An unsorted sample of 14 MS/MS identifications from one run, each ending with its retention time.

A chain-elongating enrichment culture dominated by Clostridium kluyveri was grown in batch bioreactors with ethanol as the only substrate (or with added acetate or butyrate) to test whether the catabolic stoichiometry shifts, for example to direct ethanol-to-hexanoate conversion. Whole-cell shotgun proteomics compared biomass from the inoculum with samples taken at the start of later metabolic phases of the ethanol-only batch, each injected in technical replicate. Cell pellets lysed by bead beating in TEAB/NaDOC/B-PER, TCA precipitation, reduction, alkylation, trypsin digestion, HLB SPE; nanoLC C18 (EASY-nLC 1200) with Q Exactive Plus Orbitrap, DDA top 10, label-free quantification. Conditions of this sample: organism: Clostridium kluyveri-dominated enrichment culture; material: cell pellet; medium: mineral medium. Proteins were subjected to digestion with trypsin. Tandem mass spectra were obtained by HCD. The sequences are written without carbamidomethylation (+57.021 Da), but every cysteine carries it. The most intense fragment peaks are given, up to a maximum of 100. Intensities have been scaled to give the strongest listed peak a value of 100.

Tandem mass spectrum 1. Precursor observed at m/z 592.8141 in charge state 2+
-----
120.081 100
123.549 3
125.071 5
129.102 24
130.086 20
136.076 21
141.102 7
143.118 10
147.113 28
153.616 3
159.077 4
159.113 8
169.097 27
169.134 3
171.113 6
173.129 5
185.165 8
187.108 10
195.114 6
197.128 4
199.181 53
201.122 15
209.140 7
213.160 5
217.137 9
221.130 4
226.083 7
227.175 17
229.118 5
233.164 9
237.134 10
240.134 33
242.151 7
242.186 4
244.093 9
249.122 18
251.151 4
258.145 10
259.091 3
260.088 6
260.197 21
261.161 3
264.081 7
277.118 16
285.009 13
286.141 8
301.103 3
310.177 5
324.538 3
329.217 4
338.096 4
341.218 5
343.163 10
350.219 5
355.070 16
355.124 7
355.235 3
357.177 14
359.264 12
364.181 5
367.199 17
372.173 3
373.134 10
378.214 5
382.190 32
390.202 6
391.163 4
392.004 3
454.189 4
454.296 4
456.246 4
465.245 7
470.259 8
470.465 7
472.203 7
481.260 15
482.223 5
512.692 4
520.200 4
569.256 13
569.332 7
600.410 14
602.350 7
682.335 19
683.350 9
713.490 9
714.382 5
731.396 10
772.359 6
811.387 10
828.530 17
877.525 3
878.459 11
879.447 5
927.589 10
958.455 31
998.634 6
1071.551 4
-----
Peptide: LLFELSDGYK - 99%
Peak labels:
120.081 → immonium F
129.102 → y1-H2O
130.086 → y1-NH3
136.076 → immonium Y
147.113 → y1
199.181 → a2
227.175 → b2
260.088 → int SDG
310.177 → y2
367.199 → y3
390.202 → int LFE
482.223 → y4
569.256 → y5
682.335 → y6
811.387 → y7
958.455 → y8
1071.551 → y9
RT: 91.3 min

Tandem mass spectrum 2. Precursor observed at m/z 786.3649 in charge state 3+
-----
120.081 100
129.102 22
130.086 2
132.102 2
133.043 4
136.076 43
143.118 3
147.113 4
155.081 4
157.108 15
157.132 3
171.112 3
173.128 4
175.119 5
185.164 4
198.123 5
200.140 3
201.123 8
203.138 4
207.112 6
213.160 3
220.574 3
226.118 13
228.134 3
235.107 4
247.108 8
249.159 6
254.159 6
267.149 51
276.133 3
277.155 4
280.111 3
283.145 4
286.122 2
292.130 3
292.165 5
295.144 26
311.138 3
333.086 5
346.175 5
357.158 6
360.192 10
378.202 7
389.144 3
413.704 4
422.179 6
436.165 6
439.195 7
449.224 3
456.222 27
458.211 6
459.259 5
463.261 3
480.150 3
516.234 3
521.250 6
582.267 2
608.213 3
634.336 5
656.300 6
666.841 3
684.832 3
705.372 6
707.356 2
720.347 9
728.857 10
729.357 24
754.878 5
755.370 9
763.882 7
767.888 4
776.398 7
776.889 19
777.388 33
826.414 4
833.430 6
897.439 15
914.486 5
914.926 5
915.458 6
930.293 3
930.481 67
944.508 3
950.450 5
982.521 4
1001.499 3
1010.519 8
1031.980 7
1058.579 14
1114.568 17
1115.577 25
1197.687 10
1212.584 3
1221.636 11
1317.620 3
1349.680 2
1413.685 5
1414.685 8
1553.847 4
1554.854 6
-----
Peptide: FFYAGDCFQYKPGAAIVSCR - 99%
Peak labels:
120.081 → immonium F
133.043 → immonium C(cam)
136.076 → immonium Y
155.081 → int PG
157.108 → y1-H2O
175.119 → y1
185.164 → int IV-CO
207.112 → int YA-CO
213.160 → int IV
226.118 → int PGA
235.107 → int YA
267.149 → a2
276.133 → int FQ
283.145 → int FY-CO
292.130 → int QY
292.165 → int YK
295.144 → b2
311.138 → int FY
333.086 → int GDC
422.179 → y3
436.165 → int CFQ
439.195 → int FQY
458.211 → b3
521.250 → y4
634.336 → y5
666.841 → y12-NH3²⁺
705.372 → y6
776.398 → y7
833.430 → y8
914.926 → y16²⁺
930.481 → y9
950.450 → y17²⁺
1031.980 → y18²⁺
1058.579 → y10
1221.636 → y11
1349.680 → y12
RT: 96.5 min

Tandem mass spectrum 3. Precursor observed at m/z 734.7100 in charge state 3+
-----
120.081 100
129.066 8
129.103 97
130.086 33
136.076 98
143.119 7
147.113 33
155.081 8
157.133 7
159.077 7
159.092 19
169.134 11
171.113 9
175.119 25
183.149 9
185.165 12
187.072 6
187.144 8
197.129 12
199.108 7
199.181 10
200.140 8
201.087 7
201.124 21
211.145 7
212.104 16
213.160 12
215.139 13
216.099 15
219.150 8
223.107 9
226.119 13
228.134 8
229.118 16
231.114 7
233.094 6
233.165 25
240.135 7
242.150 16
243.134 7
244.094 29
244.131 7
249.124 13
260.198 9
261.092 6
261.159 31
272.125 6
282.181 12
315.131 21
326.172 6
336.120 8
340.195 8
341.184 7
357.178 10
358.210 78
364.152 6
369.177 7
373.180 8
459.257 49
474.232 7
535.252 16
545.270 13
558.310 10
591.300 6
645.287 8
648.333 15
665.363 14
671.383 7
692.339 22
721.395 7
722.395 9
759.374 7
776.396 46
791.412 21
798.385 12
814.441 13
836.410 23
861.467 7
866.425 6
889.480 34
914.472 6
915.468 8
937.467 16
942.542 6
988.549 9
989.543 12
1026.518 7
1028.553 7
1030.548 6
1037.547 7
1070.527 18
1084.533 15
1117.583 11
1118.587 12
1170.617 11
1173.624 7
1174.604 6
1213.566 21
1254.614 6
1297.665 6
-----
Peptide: KAGYDLEIVEFTDYVTPNK - 90%
Peak labels:
120.081 → immonium F
129.103 → y1-H2O
130.086 → y1-NH3
136.076 → immonium Y
147.113 → y1
200.140 → b2
240.135 → b3-NH3
244.131 → y2-NH3
261.159 → y2
336.120 → int GYD
341.184 → y3-NH3
358.210 → y3
364.152 → int FTD
459.257 → y4
535.252 → b5
648.333 → b6
721.395 → y6
759.374 → b7-H2O
836.410 → y7
937.467 → y8
989.543 → b9
1084.533 → y9
1118.587 → b10
1213.566 → y10
RT: 103.5 min

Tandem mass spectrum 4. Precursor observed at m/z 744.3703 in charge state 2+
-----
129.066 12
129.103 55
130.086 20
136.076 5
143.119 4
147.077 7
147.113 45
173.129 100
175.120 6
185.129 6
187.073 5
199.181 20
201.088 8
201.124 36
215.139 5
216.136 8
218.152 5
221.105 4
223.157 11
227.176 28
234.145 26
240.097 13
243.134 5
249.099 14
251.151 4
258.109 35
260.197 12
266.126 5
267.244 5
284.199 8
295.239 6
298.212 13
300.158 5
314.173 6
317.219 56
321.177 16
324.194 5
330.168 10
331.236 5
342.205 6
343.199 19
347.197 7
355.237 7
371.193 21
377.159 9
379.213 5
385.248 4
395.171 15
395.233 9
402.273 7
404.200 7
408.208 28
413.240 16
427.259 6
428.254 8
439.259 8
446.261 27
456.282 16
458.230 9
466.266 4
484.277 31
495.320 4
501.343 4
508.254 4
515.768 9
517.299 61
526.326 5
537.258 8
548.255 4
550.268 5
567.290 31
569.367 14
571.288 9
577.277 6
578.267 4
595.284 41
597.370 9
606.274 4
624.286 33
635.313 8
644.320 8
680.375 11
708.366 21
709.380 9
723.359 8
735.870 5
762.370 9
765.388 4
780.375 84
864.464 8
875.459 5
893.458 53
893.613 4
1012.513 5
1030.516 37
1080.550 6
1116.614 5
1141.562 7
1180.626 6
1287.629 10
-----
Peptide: SIEQHIGVSESSSK - 99%
Peak labels:
129.103 → y1-H2O
130.086 → y1-NH3
147.113 → y1
173.129 → a2
201.124 → b2
215.139 → int IE-CO
216.136 → y2-H2O
223.157 → int HI-CO
234.145 → y2
240.097 → int EQ-H2O
243.134 → int IE
251.151 → int HI
258.109 → int EQ
266.126 → int QH
321.177 → y3
330.168 → b3
371.193 → int IEQ
377.159 → int EQH-H2O
395.171 → int EQH
408.208 → y4
458.230 → b4
508.254 → int IEQH
515.768 → y10²⁺
537.258 → y5
567.290 → a5
571.288 → y11-NH3²⁺
577.277 → b5-H2O
578.267 → b5-NH3
595.284 → b5
606.274 → y6-H2O
624.286 → y6
635.313 → y12-H2O²⁺
644.320 → y12²⁺
680.375 → a6
708.366 → b6
723.359 → y7
735.870 → prec-NH3²⁺
762.370 → y8-H2O
765.388 → b7
780.375 → y8
864.464 → b8
875.459 → y9-H2O
893.458 → y9
1012.513 → y10-H2O
1030.516 → y10
1080.550 → b10
1141.562 → y11-NH3
1287.629 → y12
RT: 25.2 min

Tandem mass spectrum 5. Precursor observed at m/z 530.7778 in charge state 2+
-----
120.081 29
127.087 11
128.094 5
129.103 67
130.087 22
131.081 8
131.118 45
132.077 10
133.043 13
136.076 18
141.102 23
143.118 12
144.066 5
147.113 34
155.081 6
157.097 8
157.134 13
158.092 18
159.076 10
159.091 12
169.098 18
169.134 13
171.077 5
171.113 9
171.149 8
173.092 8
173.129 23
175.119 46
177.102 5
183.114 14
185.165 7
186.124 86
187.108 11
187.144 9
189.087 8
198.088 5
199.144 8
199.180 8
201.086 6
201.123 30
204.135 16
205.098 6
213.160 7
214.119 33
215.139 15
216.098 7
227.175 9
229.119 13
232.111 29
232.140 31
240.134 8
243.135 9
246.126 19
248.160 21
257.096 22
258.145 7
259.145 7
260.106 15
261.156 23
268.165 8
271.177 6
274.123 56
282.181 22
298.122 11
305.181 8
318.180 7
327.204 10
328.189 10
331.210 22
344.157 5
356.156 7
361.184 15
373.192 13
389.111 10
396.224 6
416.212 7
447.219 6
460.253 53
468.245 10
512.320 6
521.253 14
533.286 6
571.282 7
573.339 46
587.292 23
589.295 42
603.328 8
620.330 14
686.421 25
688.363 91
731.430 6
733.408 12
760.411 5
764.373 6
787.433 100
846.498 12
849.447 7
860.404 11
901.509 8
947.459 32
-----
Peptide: ICVVEVEGR - 99%
Peak labels:
133.043 → immonium C(cam)
158.092 → y1-NH3
175.119 → y1
232.140 → y2
246.126 → a2
274.123 → b2
328.189 → int VVE
344.157 → y3-NH3
361.184 → y3
373.192 → b3
460.253 → y4
571.282 → y5-H2O
589.295 → y5
688.363 → y6
787.433 → y7
947.459 → y8
RT: 41.6 min

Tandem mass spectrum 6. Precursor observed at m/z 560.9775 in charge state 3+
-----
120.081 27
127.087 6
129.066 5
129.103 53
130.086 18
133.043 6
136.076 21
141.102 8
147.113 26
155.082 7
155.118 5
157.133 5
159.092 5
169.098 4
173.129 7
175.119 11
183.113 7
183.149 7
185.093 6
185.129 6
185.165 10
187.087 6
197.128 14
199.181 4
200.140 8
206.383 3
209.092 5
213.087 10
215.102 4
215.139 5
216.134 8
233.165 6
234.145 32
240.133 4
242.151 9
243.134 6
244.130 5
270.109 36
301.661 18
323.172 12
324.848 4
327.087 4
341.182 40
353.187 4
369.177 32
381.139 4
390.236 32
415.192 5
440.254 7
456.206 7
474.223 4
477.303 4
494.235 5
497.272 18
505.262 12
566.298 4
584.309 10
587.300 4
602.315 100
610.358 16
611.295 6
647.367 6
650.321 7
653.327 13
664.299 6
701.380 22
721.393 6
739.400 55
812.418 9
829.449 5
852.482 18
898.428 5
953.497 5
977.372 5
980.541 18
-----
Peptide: KPGDVIEIQVPDGVSK - 99%
Peak labels:
127.087 → int PG-CO
129.103 → y1-H2O
130.086 → y1-NH3
147.113 → y1
155.082 → int PG
185.093 → int PD-CO
197.128 → int VP
213.087 → int PD
215.102 → int DV
215.139 → int IE-CO
216.134 → y2-H2O
234.145 → y2
240.133 → b5-H2O²⁺
242.151 → int IQ
243.134 → int IE
244.130 → y5-H2O²⁺
270.109 → int PGD
301.661 → y6²⁺
369.177 → int PGDV
390.236 → y4
456.206 → int PDGVS
497.272 → b5
505.262 → y5
584.309 → y6-H2O
602.315 → y6
610.358 → b6
701.380 → y7
721.393 → b7-H2O
739.400 → b7
812.418 → y8-NH3
829.449 → y8
852.482 → b8
980.541 → b9
RT: 71.6 min

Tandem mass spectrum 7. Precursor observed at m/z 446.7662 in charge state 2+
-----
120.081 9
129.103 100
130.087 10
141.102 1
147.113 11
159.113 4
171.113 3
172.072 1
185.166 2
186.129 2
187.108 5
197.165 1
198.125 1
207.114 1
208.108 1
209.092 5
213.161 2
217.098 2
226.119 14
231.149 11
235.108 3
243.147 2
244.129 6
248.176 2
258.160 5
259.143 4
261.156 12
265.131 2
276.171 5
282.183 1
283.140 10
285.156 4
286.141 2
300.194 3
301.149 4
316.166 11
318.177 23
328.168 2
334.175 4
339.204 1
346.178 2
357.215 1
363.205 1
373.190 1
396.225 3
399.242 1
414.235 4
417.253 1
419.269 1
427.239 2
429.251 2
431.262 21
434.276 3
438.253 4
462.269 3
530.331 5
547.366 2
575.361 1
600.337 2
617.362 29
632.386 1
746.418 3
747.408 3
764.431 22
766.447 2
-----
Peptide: KFSVLGNK - 99%
Peak labels:
120.081 → immonium F
129.103 → y1-H2O
130.087 → y1-NH3
147.113 → y1
159.113 → int SV-CO
171.113 → int LG
172.072 → int GN
185.166 → int VL-CO
187.108 → int SV
207.114 → int FS-CO
213.161 → int VL
217.098 → int FS-H2O
235.108 → int FS
243.147 → y2-H2O
244.129 → y2-NH3
248.176 → a2
258.160 → b2-H2O
259.143 → b2-NH3
261.156 → y2
276.171 → b2
282.183 → int SVL-H2O
285.156 → int LGN
300.194 → int SVL
301.149 → y3-NH3
316.166 → int FSV-H2O
318.177 → y3
334.175 → int FSV
346.178 → b3-NH3
357.215 → int SVLG
363.205 → b3
414.235 → y4-NH3
431.262 → y4
434.276 → a4
438.253 → prec-NH3²⁺
462.269 → b4
530.331 → y5
575.361 → b5
600.337 → y6-NH3
617.362 → y6
746.418 → b7
747.408 → y7-NH3
764.431 → y7
RT: 19.7 min

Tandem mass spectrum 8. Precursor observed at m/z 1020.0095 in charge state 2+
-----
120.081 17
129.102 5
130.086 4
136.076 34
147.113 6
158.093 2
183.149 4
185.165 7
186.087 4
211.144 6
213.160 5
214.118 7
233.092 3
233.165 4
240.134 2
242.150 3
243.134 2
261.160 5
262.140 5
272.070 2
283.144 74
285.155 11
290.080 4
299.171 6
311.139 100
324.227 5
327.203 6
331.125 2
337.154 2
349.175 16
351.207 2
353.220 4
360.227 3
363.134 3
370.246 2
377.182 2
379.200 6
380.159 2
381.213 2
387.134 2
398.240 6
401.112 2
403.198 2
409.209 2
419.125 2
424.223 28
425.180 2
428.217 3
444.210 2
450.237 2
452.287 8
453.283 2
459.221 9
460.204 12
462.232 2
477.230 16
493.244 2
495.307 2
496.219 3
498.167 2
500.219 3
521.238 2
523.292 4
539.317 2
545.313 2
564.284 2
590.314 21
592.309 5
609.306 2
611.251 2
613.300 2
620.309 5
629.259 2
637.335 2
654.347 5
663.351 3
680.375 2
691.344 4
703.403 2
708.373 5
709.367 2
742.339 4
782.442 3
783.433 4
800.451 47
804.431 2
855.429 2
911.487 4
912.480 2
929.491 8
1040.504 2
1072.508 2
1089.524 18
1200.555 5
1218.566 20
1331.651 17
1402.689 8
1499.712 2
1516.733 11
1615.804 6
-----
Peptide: YFIVNALECEPLLQSDK - 99%
Peak labels:
120.081 → immonium F
129.102 → y1-H2O
130.086 → y1-NH3
136.076 → immonium Y
147.113 → y1
158.093 → int NA-CO
183.149 → int PL-CO
185.165 → int IV-CO
186.087 → int NA
211.144 → int PL
213.160 → int IV
214.118 → int VN
233.165 → int FI-CO
242.150 → int LQ
243.134 → int LE
261.160 → int FI
262.140 → y2
272.070 → int EC-H2O
283.144 → a2
285.155 → int VNA
290.080 → int EC
299.171 → int NAL
311.139 → b2
324.227 → int PLL
327.203 → int IVN
331.125 → int QSD
349.175 → y3
360.227 → int FIV
387.134 → int CEP
398.240 → int IVNA
401.112 → int ECE-H2O
419.125 → int ECE
424.223 → b3
428.217 → int NALE
444.210 → int LQSD
452.287 → int PLLQ
459.221 → y4-H2O
460.204 → y4-NH3
477.230 → y4
500.219 → int CEPL
523.292 → b4
539.317 → int PLLQS
590.314 → y5
620.309 → b5-NH3
637.335 → b5
654.347 → int PLLQSD
680.375 → a6
691.344 → b6-NH3
703.403 → y6
708.373 → b6
782.442 → y7-H2O
800.451 → y7
804.431 → b7-NH3
911.487 → y8-H2O
929.491 → y8
1072.508 → y9-NH3
1089.524 → y9
1200.555 → y10-H2O
1218.566 → y10
1331.651 → y11
1402.689 → y12
1499.712 → y13-NH3
1516.733 → y13
1615.804 → y14
RT: 111.6 min

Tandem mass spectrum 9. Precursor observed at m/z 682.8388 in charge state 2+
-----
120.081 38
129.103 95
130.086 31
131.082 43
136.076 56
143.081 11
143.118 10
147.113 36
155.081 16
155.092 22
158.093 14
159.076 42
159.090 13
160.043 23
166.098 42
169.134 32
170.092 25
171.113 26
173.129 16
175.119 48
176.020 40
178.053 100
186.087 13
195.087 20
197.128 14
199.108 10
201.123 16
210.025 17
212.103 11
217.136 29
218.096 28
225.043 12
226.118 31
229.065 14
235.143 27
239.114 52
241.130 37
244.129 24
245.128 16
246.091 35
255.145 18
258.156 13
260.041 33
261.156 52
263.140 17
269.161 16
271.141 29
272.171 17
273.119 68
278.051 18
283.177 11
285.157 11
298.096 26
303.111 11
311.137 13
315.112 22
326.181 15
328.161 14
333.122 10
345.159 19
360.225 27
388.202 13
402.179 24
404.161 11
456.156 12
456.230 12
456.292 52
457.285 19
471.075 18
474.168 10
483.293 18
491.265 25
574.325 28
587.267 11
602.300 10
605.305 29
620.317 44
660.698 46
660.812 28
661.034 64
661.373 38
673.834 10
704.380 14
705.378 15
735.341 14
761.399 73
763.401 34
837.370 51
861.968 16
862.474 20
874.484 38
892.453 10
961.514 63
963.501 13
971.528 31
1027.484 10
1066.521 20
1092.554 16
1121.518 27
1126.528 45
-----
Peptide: SANMSIGVNMVNK - 99%
Peak labels:
129.103 → y1-H2O
130.086 → y1-NH3
131.082 → a2
147.113 → y1
159.076 → b2
244.129 → y2-NH3
245.128 → a3
261.156 → y2
271.141 → int GVN
273.119 → b3
315.112 → int NMS-H2O
333.122 → int NMS
345.159 → int VNM
360.225 → y3
402.179 → int GVNM
404.161 → b4
474.168 → b5-NH3
491.265 → y4
605.305 → y5
673.834 → prec-H2O²⁺
704.380 → y6
761.399 → y7
874.484 → y8
961.514 → y9
1092.554 → y10
RT: 56.9 min

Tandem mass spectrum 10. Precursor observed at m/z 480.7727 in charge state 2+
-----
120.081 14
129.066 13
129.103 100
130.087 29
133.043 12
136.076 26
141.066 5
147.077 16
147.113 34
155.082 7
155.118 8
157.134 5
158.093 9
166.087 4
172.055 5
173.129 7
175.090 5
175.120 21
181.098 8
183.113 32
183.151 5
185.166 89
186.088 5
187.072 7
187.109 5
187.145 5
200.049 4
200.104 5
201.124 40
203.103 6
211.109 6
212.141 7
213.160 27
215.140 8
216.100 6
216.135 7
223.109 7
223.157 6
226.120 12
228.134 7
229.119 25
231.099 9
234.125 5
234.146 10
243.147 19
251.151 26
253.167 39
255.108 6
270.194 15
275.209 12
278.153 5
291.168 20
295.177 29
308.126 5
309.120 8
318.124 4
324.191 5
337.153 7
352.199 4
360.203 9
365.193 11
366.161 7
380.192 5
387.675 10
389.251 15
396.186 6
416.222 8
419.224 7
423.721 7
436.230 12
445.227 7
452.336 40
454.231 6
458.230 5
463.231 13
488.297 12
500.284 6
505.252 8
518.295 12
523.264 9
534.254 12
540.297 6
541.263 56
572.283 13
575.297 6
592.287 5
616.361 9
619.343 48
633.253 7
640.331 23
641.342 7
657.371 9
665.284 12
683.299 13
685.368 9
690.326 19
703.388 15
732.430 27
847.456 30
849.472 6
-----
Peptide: LDITENKK - 99%
Peak labels:
129.103 → y1-H2O
130.087 → y1-NH3
147.113 → y1
201.124 → a2
211.109 → b2-H2O
229.119 → b2
275.209 → y2
324.191 → b3-H2O
389.251 → y3
458.230 → int ITEN
500.284 → y4-H2O
518.295 → y4
619.343 → y5
732.430 → y6
847.456 → y7
RT: 8.8 min

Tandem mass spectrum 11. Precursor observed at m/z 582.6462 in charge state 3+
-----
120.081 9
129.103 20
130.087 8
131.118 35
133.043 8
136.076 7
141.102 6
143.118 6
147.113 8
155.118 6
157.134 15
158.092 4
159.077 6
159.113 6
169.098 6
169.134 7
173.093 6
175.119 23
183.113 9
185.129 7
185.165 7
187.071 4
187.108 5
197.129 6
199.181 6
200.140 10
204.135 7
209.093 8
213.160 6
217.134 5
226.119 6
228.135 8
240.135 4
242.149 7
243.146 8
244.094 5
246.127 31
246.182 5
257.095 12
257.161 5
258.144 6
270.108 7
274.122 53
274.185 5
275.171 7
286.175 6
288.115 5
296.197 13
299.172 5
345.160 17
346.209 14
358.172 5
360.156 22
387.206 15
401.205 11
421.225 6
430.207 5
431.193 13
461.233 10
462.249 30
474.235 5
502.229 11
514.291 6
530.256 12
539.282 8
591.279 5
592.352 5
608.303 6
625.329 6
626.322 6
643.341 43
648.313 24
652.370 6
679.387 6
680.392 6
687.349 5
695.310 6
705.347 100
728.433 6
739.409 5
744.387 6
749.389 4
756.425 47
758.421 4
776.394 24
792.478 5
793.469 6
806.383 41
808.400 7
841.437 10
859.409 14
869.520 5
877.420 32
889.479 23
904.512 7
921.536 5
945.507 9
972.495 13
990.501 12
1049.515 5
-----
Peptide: NKDTALILATGGEGMVR - 99%
Peak labels:
158.092 → y1-NH3
175.119 → y1
226.119 → b2-NH3
243.146 → b2
244.094 → int GGE
257.161 → y2-NH3
274.185 → y2
286.175 → int TAL
358.172 → b3
401.205 → int DTAL
430.207 → y9-H2O²⁺
462.249 → y4
530.256 → b5
625.329 → b6-H2O
626.322 → b6-NH3
643.341 → b6
648.313 → y6
728.433 → a7
756.425 → b7
806.383 → y8
859.409 → y9-H2O
877.420 → y9
972.495 → y10-H2O
990.501 → y10
RT: 71.2 min

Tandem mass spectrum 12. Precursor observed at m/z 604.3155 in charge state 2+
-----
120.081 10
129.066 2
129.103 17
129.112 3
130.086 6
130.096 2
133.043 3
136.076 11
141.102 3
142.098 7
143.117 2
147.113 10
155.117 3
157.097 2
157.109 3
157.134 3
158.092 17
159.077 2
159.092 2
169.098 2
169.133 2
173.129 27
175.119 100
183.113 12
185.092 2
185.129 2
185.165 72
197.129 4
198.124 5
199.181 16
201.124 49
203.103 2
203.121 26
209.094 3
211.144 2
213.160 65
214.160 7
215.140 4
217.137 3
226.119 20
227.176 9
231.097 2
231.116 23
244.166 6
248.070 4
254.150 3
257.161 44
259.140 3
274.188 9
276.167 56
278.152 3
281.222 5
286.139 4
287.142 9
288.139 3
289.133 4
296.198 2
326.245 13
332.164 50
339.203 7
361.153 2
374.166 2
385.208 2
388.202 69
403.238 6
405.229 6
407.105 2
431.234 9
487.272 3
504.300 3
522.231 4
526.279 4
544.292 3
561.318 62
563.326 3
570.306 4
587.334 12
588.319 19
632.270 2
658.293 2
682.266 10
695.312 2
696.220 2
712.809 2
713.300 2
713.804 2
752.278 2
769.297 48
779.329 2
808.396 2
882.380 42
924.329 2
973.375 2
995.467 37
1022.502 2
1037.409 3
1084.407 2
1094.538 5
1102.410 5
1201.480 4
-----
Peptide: LVILSCMDTR - 99%
Peak labels:
129.112 → immonium R
133.043 → immonium C(cam)
157.109 → y1-H2O
158.092 → y1-NH3
175.119 → y1
185.165 → a2
213.160 → b2
259.140 → y2-NH3
276.167 → y2
326.245 → b3
361.153 → int LSC
374.166 → y3-NH3
407.105 → int CMD
522.231 → y4
682.266 → y5
752.278 → y6-NH3
769.297 → y6
882.380 → y7
995.467 → y8
1094.538 → y9
RT: 71.5 min

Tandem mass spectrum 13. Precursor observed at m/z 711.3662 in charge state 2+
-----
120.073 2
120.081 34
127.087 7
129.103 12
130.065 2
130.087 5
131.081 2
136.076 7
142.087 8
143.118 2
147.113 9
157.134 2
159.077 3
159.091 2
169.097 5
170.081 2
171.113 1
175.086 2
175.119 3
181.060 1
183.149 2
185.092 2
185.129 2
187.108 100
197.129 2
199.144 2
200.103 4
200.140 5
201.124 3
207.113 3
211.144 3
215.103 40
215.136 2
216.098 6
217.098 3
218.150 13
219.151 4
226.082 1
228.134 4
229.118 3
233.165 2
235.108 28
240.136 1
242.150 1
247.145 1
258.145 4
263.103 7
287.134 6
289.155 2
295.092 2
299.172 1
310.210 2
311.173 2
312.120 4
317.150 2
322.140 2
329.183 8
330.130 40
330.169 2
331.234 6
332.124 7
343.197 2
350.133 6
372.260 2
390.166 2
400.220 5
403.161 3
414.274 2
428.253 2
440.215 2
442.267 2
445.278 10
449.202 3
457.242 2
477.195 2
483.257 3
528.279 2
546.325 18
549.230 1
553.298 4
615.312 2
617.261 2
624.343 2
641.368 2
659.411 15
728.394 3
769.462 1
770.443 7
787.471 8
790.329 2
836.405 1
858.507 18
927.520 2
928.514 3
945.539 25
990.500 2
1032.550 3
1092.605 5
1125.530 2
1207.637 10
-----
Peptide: DVDFSAQLTNIAK - 99%
Peak labels:
120.081 → immonium F
129.103 → y1-H2O
130.087 → y1-NH3
131.081 → int SA-CO
147.113 → y1
157.134 → int IA-CO
159.077 → int SA
185.129 → int IA
187.108 → a2
200.103 → int AQ
200.140 → y2-H2O
201.124 → y2-NH3
207.113 → int FS-CO
215.103 → b2
216.098 → int TN
217.098 → int FS-H2O
218.150 → y2
228.134 → int NI
235.108 → int FS
242.150 → int QL
263.103 → int DF
287.134 → int SAQ
299.172 → int NIA
311.173 → int LTN-H2O
312.120 → b3-H2O
329.183 → int LTN
330.130 → b3
331.234 → y3
332.124 → int DFS-H2O
343.197 → int QLT
350.133 → int DFS
400.220 → int SAQL
428.253 → y4-NH3
442.267 → int LTNI
445.278 → y4
449.202 → a4
457.242 → int QLTN
477.195 → b4
546.325 → y5
617.261 → b6-H2O
659.411 → y6
769.462 → y7-H2O
770.443 → y7-NH3
787.471 → y7
858.507 → y8
927.520 → y9-H2O
928.514 → y9-NH3
945.539 → y9
1092.605 → y10
1207.637 → y11
RT: 92.1 min

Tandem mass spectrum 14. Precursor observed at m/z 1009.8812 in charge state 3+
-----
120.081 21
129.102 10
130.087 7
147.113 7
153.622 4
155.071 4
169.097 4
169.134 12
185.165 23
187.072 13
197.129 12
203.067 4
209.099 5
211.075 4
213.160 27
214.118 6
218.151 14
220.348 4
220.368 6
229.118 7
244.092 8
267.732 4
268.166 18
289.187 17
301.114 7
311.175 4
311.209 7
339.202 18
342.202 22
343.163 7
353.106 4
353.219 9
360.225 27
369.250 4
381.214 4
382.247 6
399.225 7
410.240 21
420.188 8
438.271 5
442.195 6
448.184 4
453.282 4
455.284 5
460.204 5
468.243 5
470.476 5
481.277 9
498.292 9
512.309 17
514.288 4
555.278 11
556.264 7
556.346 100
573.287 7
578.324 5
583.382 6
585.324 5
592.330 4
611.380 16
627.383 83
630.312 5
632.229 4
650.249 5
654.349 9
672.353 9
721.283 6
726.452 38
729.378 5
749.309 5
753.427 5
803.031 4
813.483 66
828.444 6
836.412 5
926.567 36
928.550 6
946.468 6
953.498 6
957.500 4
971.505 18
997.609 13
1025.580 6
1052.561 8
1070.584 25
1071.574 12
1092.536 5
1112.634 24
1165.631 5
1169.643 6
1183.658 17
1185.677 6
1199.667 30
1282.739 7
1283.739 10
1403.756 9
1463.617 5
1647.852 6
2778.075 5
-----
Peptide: LVELGVSASDVLVVGGEGFSDALSVAPVAAAK - 99%
Peak labels:
120.081 → immonium F
129.102 → y1-H2O
130.087 → y1-NH3
147.113 → y1
169.097 → int AP
169.134 → int PV-CO
185.165 → a2
187.072 → int GE
197.129 → int PV
203.067 → int SD
213.160 → b2
214.118 → int VGG
218.151 → y2
229.118 → int VE
244.092 → int GGE
268.166 → int VAP
289.187 → y3
301.114 → int GGEG
339.202 → int APVA
342.202 → b3
343.163 → int VGGE
360.225 → y4
369.250 → int LVVG
399.225 → int VELG
410.240 → int PVAAA
455.284 → b4
512.309 → b5
556.346 → y6
583.382 → a6
611.380 → b6
627.383 → y7
726.452 → y8
813.483 → y9
926.567 → y10
953.498 → b10-H2O
971.505 → b10
997.609 → y11
1052.561 → b11-H2O
1070.584 → b11
1112.634 → y12
1183.658 → b12
1199.667 → y13
1282.739 → b13
1283.739 → b13 M+1
1403.756 → y15
RT: 149.7 min